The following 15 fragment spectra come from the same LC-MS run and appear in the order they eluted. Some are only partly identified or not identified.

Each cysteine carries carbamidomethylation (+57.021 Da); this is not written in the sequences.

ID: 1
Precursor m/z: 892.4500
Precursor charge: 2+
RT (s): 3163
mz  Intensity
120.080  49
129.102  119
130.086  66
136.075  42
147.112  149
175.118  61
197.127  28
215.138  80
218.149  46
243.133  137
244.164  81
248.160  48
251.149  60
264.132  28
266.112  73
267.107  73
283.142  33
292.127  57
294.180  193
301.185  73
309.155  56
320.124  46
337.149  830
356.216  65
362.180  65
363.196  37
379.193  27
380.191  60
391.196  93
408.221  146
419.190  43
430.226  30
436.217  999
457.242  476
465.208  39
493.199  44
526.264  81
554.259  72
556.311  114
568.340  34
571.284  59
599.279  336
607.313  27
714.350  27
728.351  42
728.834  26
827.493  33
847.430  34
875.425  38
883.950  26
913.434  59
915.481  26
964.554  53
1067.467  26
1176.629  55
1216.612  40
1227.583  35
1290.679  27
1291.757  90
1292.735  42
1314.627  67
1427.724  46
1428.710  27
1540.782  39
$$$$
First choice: ELILSSNIGQHDLDTK selected as M+1 [strong]
Matched peaks: 129.102 -> y1-H2O | 130.086 -> y1-NH3 | 147.112 -> y1 | 215.138 -> a2 | 243.133 -> b2 | 248.160 -> y2 | 356.216 -> b3 | 714.350 -> y13^2 | 728.351 -> y6 | 913.434 -> y8 | 1227.583 -> y11 | 1314.627 -> y12 | 1427.724 -> y13 | 1540.782 -> y14

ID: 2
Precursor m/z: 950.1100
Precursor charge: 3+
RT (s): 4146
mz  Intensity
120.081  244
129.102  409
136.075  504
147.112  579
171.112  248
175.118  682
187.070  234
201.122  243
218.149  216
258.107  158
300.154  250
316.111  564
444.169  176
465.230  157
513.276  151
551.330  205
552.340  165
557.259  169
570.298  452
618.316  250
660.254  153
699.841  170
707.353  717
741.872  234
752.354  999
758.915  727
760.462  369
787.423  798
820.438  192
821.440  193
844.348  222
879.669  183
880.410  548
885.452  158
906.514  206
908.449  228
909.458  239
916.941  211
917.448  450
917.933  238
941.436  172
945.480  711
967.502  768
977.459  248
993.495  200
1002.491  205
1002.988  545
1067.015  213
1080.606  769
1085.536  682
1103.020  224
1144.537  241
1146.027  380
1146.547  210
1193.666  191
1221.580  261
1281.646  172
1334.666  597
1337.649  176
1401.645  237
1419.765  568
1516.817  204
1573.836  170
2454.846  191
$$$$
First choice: IGEEQSAEDAEDGPPELLFIHGGHTAK selected as M+1 [weak] or IGEEQ(deam)SAEDAEDGPPELLFIHGGHTAK [very weak]
Matched peaks under the best match: 120.081 -> immonium F | 129.102 -> y1-H2O | 147.112 -> y1 | 171.112 -> b2 | 201.122 -> y2-NH3 | 218.149 -> y2 | 300.154 -> b3 | 316.111 -> GEE internal | 444.169 -> GEEQ internal | 513.276 -> y5 | 557.259 -> b5 | 570.298 -> y6 | 707.353 -> y7 | 758.915 -> y14^2 | 787.423 -> y15^2 | 820.438 -> y8 | 821.440 -> y8 iso1 | 909.458 -> y17^2 | 967.502 -> y9 | 993.495 -> y19-H2O^2 | 1002.491 -> y19^2 | 1002.988 -> y19^2 iso1 | 1067.015 -> y20^2 | 1193.666 -> y11 | 1419.765 -> y13 | 1516.817 -> y14 | 1573.836 -> y15

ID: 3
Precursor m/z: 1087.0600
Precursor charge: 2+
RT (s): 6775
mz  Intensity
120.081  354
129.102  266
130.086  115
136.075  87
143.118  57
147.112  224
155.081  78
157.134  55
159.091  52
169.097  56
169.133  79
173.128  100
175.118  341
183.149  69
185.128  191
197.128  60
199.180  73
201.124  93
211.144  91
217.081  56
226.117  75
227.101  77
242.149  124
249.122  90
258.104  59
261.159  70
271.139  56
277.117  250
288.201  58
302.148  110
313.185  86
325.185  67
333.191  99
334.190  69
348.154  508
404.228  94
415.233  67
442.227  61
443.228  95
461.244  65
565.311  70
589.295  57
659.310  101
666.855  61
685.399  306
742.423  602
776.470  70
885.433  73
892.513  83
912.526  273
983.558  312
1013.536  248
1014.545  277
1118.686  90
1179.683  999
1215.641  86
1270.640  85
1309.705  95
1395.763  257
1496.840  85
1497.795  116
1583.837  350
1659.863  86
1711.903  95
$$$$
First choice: EFALQSTSEPVAGLGPALAWK selected as M+1 [strong]
Matched peaks: 120.081 -> immonium F | 129.102 -> y1-H2O | 130.086 -> y1-NH3 | 147.112 -> y1 | 155.081 -> GP internal | 157.134 -> AL-CO internal | 159.091 -> immonium W | 169.097 -> PA internal | 169.133 -> PV-CO internal | 185.128 -> AL internal | 197.128 -> PV internal | 217.081 -> SE internal | 226.117 -> GPA internal | 227.101 -> EP internal | 242.149 -> LQ internal | 249.122 -> a2 | 277.117 -> b2 | 313.185 -> ALQ internal | 325.185 -> PVAG internal | 333.191 -> y2 | 348.154 -> b3 | 404.228 -> y3 | 443.228 -> b4-H2O | 589.295 -> b5 | 685.399 -> y6 | 742.423 -> y7 | 912.526 -> y9 | 983.558 -> y10 | 1013.536 -> y20-NH3^2 | 1179.683 -> y12 | 1395.763 -> y14 | 1583.837 -> y16 | 1711.903 -> y17

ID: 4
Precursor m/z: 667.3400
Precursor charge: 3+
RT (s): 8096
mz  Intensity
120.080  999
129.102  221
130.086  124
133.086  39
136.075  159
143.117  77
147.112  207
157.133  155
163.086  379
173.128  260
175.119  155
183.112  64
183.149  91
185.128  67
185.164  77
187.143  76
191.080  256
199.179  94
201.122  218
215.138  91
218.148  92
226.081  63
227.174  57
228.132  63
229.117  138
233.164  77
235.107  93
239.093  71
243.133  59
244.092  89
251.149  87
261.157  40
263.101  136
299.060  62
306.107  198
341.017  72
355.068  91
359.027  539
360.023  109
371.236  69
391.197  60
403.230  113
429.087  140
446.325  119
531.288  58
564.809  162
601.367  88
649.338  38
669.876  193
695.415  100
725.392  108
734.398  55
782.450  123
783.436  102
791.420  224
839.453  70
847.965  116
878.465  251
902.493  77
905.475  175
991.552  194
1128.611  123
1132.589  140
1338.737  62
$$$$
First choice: (carb)-FDLNEPLHLSFLQNAAK [very strong]
Matched peaks: 120.080 -> immonium F | 129.102 -> y1-H2O | 130.086 -> y1-NH3 | 147.112 -> y1 | 163.086 -> a1 | 191.080 -> b1 | 201.122 -> y2-NH3 | 218.148 -> y2 | 226.081 -> NE-H2O internal | 228.132 -> LN internal | 229.117 -> DL internal | 233.164 -> FL-CO internal | 235.107 -> SF internal | 244.092 -> NE internal | 251.149 -> LH internal | 261.157 -> FL internal | 306.107 -> b2 | 391.197 -> a3 | 403.230 -> y4 | 531.288 -> y5 | 564.809 -> y10^2 | 669.876 -> y12^2 | 725.392 -> y13-H2O^2 | 734.398 -> y13^2 | 791.420 -> y14^2 | 839.453 -> y15-NH3^2 | 847.965 -> y15^2 | 878.465 -> y8 | 905.475 -> y16^2 | 991.552 -> y9 | 1128.611 -> y10 | 1338.737 -> y12

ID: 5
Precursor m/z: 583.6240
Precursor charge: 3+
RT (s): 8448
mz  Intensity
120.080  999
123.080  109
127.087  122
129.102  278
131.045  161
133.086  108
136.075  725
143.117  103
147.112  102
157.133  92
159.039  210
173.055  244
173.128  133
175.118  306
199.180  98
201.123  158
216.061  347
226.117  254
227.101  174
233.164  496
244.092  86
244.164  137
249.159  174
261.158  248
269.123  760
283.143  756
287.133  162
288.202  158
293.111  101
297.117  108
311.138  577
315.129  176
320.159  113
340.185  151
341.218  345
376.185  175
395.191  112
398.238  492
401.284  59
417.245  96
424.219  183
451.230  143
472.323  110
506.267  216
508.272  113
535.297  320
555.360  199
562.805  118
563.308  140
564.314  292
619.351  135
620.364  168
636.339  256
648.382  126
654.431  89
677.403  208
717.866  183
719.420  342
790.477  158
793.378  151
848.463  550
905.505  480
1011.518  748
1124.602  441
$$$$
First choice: (carb)-DGVYFLYEALHGPPK [very strong]
Matched peaks: 120.080 -> immonium F | 129.102 -> y1-H2O | 131.045 -> a1 | 136.075 -> immonium Y | 147.112 -> y1 | 159.039 -> b1 | 216.061 -> b2 | 233.164 -> FL-CO internal | 244.164 -> y2 | 261.158 -> FL internal | 283.143 -> YF-CO internal | 287.133 -> a3 | 293.111 -> YE internal | 297.117 -> b3-H2O | 311.138 -> YF internal | 315.129 -> b3 | 320.159 -> GVY internal | 341.218 -> y3 | 398.238 -> y4 | 424.219 -> YFL internal | 451.230 -> EALH internal | 506.267 -> y9^2 | 535.297 -> y5 | 562.805 -> y10^2 | 563.308 -> y10^2 iso1 | 636.339 -> y11^2 | 648.382 -> y6 | 717.866 -> y12^2 | 719.420 -> y7 | 848.463 -> y8 | 1011.518 -> y9 | 1124.602 -> y10
Probably mixed in: PAPEIFENEVM(ox)ALLR, charge 3, m/z 582.30; its peaks: 175.118 -> y1 | 288.202 -> y2 | 395.191 -> b4 | 401.284 -> y3 | 472.323 -> y4 | 508.272 -> b5

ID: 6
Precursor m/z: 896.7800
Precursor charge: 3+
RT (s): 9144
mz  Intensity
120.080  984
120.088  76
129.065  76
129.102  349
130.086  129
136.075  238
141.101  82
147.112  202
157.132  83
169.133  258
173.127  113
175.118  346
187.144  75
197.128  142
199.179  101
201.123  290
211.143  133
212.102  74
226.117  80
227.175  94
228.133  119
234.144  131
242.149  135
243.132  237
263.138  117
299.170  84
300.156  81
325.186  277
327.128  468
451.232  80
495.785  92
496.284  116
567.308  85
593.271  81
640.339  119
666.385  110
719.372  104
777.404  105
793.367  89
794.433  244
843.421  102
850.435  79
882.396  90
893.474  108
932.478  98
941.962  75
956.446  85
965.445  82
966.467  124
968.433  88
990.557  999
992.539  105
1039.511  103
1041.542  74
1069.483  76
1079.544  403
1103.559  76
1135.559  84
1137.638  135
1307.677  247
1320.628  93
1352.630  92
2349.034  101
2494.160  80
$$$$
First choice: SGSLEFSIAGQPNDFFPVQVSFVSK selected as M+1 [strong]
Matched peaks: 120.080 -> immonium F | 129.102 -> y1-H2O | 130.086 -> y1-NH3 | 147.112 -> y1 | 234.144 -> y2 | 242.149 -> IAG internal | 325.186 -> y6-NH3^2 | 327.128 -> PND internal | 495.785 -> y9^2 | 496.284 -> y9^2 iso1 | 567.308 -> y5 | 666.385 -> y6 | 777.404 -> y7-NH3 | 794.433 -> y7 | 990.557 -> y9 | 1137.638 -> y10

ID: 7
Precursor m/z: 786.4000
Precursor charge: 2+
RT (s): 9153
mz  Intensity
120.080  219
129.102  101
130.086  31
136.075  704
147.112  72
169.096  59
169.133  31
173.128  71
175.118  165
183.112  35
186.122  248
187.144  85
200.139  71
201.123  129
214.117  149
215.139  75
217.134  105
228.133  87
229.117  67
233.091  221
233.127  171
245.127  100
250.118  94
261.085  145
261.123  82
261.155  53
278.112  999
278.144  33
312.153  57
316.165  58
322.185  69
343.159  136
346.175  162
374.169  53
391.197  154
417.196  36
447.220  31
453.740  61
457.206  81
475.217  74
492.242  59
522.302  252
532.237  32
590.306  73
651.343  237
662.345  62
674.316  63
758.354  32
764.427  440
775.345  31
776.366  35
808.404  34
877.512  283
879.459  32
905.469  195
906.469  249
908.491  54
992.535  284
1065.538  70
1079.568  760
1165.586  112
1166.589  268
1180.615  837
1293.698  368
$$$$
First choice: YNLTSDIIESIFR selected as M+1 [strong]
Matched peaks: 120.080 -> immonium F | 136.075 -> immonium Y | 173.128 -> SI-CO internal | 175.118 -> y1 | 183.112 -> SI-H2O internal | 187.144 -> LT-CO internal | 200.139 -> NL-CO internal | 201.123 -> SI internal | 215.139 -> LT internal | 228.133 -> NL internal | 229.117 -> DI internal | 250.118 -> a2 | 261.085 -> b2-NH3 | 278.112 -> b2 | 322.185 -> y2 | 374.169 -> b3-NH3 | 391.197 -> b3 | 417.196 -> LTSD internal | 475.217 -> b4-NH3 | 492.242 -> b4 | 522.302 -> y4 | 651.343 -> y5 | 764.427 -> y6 | 877.512 -> y7 | 992.535 -> y8 | 1079.568 -> y9 | 1180.615 -> y10 | 1293.698 -> y11

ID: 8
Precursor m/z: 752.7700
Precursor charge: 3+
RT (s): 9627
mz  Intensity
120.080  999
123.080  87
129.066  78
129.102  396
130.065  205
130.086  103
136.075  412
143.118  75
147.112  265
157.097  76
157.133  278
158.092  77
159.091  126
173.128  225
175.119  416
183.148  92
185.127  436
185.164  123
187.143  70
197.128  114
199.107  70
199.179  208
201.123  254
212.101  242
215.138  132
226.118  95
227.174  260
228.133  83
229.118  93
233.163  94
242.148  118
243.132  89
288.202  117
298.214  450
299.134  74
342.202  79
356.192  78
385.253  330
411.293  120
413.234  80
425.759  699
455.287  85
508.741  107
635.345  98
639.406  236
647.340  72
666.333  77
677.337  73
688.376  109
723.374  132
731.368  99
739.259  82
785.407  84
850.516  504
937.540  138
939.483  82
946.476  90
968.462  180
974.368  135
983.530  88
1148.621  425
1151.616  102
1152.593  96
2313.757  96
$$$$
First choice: IALLLDLLQNPNSPPTGIPLR selected as M+1 [weak] or IALLLDLLQN(deam)PNSPPTGIPLR [very weak] or IALLLDLLQ(deam)NPNSPPTGIPLR [very weak]
Matched peaks under the best match: 157.133 -> a2 | 158.092 -> y1-NH3 | 175.119 -> y1 | 185.127 -> b2 | 288.202 -> y2 | 298.214 -> b3 | 299.134 -> PNS internal | 342.202 -> LLD internal | 356.192 -> LQN internal | 385.253 -> y3 | 411.293 -> b4 | 425.759 -> y8^2 | 455.287 -> LLLD internal | 639.406 -> b6 | 850.516 -> y8 | 937.540 -> y9 | 1148.621 -> y11

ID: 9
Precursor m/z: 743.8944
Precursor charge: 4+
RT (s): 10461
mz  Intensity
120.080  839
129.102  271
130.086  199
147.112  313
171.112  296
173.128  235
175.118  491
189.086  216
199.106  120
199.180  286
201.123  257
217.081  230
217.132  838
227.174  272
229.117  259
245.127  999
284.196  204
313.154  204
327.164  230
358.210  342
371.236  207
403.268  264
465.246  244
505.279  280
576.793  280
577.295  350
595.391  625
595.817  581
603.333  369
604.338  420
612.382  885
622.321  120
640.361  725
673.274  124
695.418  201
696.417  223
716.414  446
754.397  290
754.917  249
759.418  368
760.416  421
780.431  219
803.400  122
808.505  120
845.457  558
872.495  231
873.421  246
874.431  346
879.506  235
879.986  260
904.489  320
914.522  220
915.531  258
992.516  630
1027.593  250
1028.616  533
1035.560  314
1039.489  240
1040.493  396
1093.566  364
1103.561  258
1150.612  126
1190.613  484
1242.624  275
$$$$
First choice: PFIFVPHISQLLDTSSPTFELEDLVK [strong]
Matched peaks: 120.080 -> immonium F | 129.102 -> y1-H2O | 130.086 -> y1-NH3 | 147.112 -> y1 | 217.132 -> a2 | 245.127 -> b2 | 358.210 -> b3 | 505.279 -> b4 | 595.817 -> y10^2 | 603.333 -> y5 | 604.338 -> b5 | 640.361 -> b11^2 | 716.414 -> y6 | 845.457 -> y7 | 992.516 -> y8 | 1093.566 -> y9 | 1190.613 -> y10

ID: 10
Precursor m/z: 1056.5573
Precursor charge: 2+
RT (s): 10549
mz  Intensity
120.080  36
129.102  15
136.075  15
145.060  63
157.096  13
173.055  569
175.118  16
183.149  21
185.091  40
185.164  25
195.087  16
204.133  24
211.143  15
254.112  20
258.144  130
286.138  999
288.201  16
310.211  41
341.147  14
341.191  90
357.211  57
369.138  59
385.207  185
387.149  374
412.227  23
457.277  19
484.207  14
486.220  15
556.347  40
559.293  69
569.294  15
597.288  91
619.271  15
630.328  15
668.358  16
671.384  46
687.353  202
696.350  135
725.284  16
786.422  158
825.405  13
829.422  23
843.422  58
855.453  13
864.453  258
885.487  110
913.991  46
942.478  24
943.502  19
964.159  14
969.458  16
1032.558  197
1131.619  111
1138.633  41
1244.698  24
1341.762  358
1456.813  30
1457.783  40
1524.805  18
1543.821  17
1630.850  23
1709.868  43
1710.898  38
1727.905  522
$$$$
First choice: (carb)-ELVPSSDPIVFVVGAFAHGK [very strong]
Matched peaks: 120.080 -> immonium F | 129.102 -> y1-H2O | 145.060 -> a1 | 157.096 -> VG internal | 173.055 -> b1 | 183.149 -> PI-CO internal | 185.091 -> PS internal | 195.087 -> HG internal | 204.133 -> y2 | 211.143 -> PI internal | 258.144 -> a2 | 286.138 -> b2 | 310.211 -> LVP internal | 341.191 -> y3 | 357.211 -> a3 | 385.207 -> b3 | 387.149 -> PSSD internal | 412.227 -> y4 | 457.277 -> PIVF internal | 556.347 -> PIVFV internal | 559.293 -> y5 | 569.294 -> b5 | 597.288 -> PSSDPI internal | 630.328 -> y6 | 671.384 -> y13^2 | 687.353 -> y7 | 786.422 -> y8 | 855.453 -> y17-H2O^2 | 864.453 -> y17^2 | 885.487 -> y9 | 913.991 -> y18^2 | 1032.558 -> y10 | 1131.619 -> y11 | 1244.698 -> y12 | 1341.762 -> y13 | 1543.821 -> y15 | 1630.850 -> y16 | 1727.905 -> y17

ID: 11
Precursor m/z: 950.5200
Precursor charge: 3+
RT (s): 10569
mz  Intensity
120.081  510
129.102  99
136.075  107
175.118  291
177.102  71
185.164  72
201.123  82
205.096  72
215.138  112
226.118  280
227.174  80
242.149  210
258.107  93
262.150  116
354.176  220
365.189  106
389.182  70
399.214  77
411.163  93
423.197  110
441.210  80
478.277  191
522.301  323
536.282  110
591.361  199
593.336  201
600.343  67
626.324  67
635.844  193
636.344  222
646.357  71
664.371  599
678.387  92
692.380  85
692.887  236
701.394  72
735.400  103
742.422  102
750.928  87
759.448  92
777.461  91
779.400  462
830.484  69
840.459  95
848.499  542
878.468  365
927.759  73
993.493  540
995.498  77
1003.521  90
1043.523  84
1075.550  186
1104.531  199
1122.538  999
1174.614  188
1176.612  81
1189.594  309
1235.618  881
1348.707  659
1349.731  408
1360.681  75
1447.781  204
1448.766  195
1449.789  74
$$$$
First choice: LNHLLSVAPQQSLVLLEDVDAAFLSR selected as M+1 [strong]
Matched peaks: 120.081 -> immonium F | 175.118 -> y1 | 201.123 -> LS internal | 226.118 -> PQ internal | 227.174 -> LL internal | 258.107 -> DAA internal | 262.150 -> y2 | 354.176 -> PQQ internal | 365.189 -> b3 | 441.210 -> PQQS internal | 478.277 -> b4 | 522.301 -> y4 | 591.361 -> b5 | 593.336 -> y5 | 635.844 -> b12-H2O^2 | 636.344 -> b12-NH3^2 | 646.357 -> y6-H2O | 664.371 -> y6 | 678.387 -> b6 | 692.380 -> b13-H2O^2 | 692.887 -> b13-NH3^2 | 701.394 -> b13^2 | 742.422 -> b14-NH3^2 | 750.928 -> b14^2 | 759.448 -> b7-H2O | 777.461 -> b7 | 779.400 -> y7 | 830.484 -> b8-H2O | 848.499 -> b8 | 878.468 -> y8 | 993.493 -> y9 | 1104.531 -> y10-H2O | 1122.538 -> y10 | 1235.618 -> y11 | 1348.707 -> y12 | 1447.781 -> y13

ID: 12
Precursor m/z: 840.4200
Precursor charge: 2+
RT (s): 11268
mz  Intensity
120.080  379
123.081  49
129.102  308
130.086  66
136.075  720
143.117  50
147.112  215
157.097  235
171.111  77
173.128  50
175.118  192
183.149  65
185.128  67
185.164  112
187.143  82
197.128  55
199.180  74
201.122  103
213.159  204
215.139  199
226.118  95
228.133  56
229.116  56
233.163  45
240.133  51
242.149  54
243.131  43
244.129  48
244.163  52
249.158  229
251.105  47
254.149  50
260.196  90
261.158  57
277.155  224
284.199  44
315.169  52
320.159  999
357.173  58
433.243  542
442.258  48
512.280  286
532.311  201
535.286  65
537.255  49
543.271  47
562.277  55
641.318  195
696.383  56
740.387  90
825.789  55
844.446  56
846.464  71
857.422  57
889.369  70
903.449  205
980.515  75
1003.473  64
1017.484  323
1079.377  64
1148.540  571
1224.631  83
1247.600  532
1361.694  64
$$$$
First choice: (carb)-IYIVMNYVEHDLK [very strong]
Matched peaks: 129.102 -> a1 | 130.086 -> y1-NH3 | 136.075 -> immonium Y | 147.112 -> y1 | 157.097 -> b1 | 185.164 -> IV-CO internal | 201.122 -> VE-CO internal | 213.159 -> IV internal | 229.116 -> VE internal | 249.158 -> YI-CO internal | 260.196 -> y2 | 277.155 -> YI internal | 320.159 -> b2 | 433.243 -> b3 | 512.280 -> y4 | 532.311 -> b4 | 641.318 -> y5 | 740.387 -> y6 | 903.449 -> y7 | 1017.484 -> y8 | 1148.540 -> y9 | 1247.600 -> y10

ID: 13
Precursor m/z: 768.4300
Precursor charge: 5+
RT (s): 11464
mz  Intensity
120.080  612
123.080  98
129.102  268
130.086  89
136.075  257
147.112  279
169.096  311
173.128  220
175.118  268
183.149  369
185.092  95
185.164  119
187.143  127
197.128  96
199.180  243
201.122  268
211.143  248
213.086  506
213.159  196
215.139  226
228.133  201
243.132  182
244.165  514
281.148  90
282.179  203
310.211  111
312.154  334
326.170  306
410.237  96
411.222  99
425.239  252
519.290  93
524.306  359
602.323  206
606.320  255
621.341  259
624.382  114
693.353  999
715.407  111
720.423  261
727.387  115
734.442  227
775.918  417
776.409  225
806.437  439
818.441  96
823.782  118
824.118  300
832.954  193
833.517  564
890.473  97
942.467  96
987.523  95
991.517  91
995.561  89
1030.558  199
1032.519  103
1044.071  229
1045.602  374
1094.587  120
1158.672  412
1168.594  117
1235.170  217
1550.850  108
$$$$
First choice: VPDVLPVLPDLPLPAIQANYRPLPSLELISSFQPK selected as M+1 [strong]
Matched peaks: 120.080 -> immonium F | 129.102 -> y1-H2O | 130.086 -> y1-NH3 | 136.075 -> immonium Y | 147.112 -> y1 | 169.096 -> PA internal | 173.128 -> SL-CO internal | 183.149 -> LP-CO internal | 185.092 -> PS internal | 185.164 -> VL-CO internal | 197.128 -> b2 | 201.122 -> SL internal | 211.143 -> LP internal | 213.086 -> PD internal | 213.159 -> VL internal | 215.139 -> LE-CO internal | 243.132 -> LE internal | 244.165 -> y2 | 282.179 -> LPA internal | 310.211 -> VLP internal | 312.154 -> b3 | 326.170 -> LPD internal | 410.237 -> PAIQ internal | 411.222 -> b4 | 425.239 -> PDVL internal | 519.290 -> y4 | 524.306 -> b5 | 606.320 -> y5 | 693.353 -> y6 | 720.423 -> b7 | 806.437 -> y7 | 823.782 -> y22^3 | 824.118 -> y22^3 iso1 | 833.517 -> b8 | 1030.558 -> y18^2 | 1094.587 -> y19^2 | 1158.672 -> b11 | 1235.170 -> y22^2 | 1550.850 -> y28-NH3^2

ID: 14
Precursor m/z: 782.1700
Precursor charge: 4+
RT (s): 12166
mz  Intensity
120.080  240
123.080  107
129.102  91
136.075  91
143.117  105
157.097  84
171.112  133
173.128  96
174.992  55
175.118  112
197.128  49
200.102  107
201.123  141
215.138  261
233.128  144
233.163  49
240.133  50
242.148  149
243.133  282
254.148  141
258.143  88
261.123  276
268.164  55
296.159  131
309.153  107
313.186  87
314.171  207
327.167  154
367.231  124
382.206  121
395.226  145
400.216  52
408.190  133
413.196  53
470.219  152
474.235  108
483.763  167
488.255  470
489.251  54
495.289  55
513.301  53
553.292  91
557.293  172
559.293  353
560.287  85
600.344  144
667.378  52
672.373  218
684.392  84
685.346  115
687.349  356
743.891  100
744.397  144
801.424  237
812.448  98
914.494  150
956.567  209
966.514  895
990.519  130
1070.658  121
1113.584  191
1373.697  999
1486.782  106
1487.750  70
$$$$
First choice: ELAVSALGAIATAAQ(deam)ASLLPYFPAIMEHLR [weak] or ELAVSALGAIATAAQASLLPYFPAIMEHLR selected as M+1 [very weak]
Matched peaks under the best match: 120.080 -> immonium F | 136.075 -> immonium Y | 143.117 -> AV-CO internal | 171.112 -> AV internal | 173.128 -> SL-CO internal | 175.118 -> y1 | 201.123 -> SL internal | 215.138 -> a2 | 233.128 -> PY-CO internal | 240.133 -> AVS-H2O internal | 242.148 -> ALG internal | 243.133 -> b2 | 258.143 -> AVS internal | 261.123 -> PY internal | 296.159 -> b3-H2O | 313.186 -> ALGA internal | 314.171 -> b3 | 395.226 -> b4-H2O | 408.190 -> PYF internal | 483.763 -> y8^2 | 553.292 -> b6-H2O | 557.293 -> y9^2 | 684.392 -> b7 | 685.346 -> y5 | 687.349 -> y11^2 | 743.891 -> y12^2 | 744.397 -> y12^2 iso1 | 812.448 -> b9 | 966.514 -> y8 | 1113.584 -> y9 | 1373.697 -> y11 | 1486.782 -> y12

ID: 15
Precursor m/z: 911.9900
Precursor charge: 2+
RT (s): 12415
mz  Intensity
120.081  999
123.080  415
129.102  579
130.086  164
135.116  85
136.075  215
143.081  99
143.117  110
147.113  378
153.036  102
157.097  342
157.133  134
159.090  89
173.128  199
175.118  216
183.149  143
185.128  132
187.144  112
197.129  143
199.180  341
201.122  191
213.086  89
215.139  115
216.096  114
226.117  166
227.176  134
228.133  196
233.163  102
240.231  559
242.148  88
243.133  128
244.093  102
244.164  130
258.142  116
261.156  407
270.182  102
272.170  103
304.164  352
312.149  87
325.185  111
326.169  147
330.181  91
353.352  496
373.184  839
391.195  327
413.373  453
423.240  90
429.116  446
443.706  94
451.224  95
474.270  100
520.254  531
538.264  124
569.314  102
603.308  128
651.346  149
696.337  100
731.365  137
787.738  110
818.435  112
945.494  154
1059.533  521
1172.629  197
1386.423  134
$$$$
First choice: (carb)-IFSFLLNTLQENVNK [strong]
Matched peaks: 120.081 -> immonium F | 129.102 -> a1 | 130.086 -> y1-NH3 | 147.113 -> y1 | 157.097 -> b1 | 187.144 -> TL-CO internal | 197.129 -> TL-H2O internal | 199.180 -> LL-CO internal | 215.139 -> TL internal | 216.096 -> NT internal | 227.176 -> LL internal | 228.133 -> LN internal | 242.148 -> LQ internal | 244.093 -> EN internal | 261.156 -> y2 | 304.164 -> b2 | 373.184 -> b3-H2O | 391.195 -> b3 | 474.270 -> y4 | 520.254 -> b4-H2O | 538.264 -> b4 | 603.308 -> y5 | 651.346 -> b5 | 731.365 -> y6 | 945.494 -> y8 | 1059.533 -> y9 | 1172.629 -> y10

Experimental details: The sample was taken from Homo sapiens. Sample conditions: run type: fraction series; strain: HEK293; material: cells; dose: 1 mg peptide; fraction: 02. Protease for the digest: trypsin. Fragmentation was carried out by HCD.